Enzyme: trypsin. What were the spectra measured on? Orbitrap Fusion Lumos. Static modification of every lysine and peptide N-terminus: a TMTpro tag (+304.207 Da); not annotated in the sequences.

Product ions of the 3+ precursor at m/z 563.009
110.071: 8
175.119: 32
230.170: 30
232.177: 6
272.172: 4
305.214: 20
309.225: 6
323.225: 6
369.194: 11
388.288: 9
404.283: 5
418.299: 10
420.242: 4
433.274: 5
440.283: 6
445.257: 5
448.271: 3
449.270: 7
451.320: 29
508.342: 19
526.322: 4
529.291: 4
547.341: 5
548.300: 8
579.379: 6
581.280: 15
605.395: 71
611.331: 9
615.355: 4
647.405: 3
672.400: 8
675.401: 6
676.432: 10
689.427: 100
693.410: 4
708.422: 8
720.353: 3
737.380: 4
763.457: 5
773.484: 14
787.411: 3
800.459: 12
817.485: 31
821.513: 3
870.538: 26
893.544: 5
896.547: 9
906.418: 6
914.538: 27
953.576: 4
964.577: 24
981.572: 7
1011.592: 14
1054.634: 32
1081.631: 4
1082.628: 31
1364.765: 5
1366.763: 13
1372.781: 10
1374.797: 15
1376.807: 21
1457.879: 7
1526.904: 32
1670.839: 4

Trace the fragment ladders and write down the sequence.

Neutral mass 1686.005 Da (precursor m/z 563.009, 3+).

y series, C-terminal residue first, counted from water plus a proton (19.018):
y1 451.320: +432.302 = K(+304.21)
y2 508.342: +57.022 = G
y3 605.395: +97.053 = P
y4 676.432: +71.037 = A
y5 773.484: +97.052 = P
y6 870.538: +97.054 = P
End of the y ladder to MH+: 816.47 = an unread stretch

Reading the b ions from the N-terminus, with a proton (1.007) as the start:
b? 689.427: +688.420 = an unread stretch
b? 817.485: +128.058 = Q
b? 914.538: +97.053 = P
b? 1011.592: +97.054 = P
b? 1082.628: +71.036 = A
Delta mass, final b ion to full peptide (MH+ minus water): 586.37 = an unread stretch

The steps fix [688.420 Da]QPPAPGK, where a mass stands for residues that they leave open.

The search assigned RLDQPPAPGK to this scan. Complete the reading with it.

Gap 688.420 -> (+304.21)-RLD (688.419)
The whole peptide comes to 1686.007 Da, against 1686.005 measured.

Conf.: 99%
Fragment ions: tag ion at 305.214, y1 at 451.320, y2 at 508.342, y3 at 605.395, b3-NH3 at 672.400, y4 at 676.432, b3 at 689.427, y5 at 773.484, b4-NH3 at 800.459, b4 at 817.485, y6 at 870.538, b5 at 914.538, y7-NH3 at 981.572, b6 at 1011.592, a7 at 1054.634, b7 at 1082.628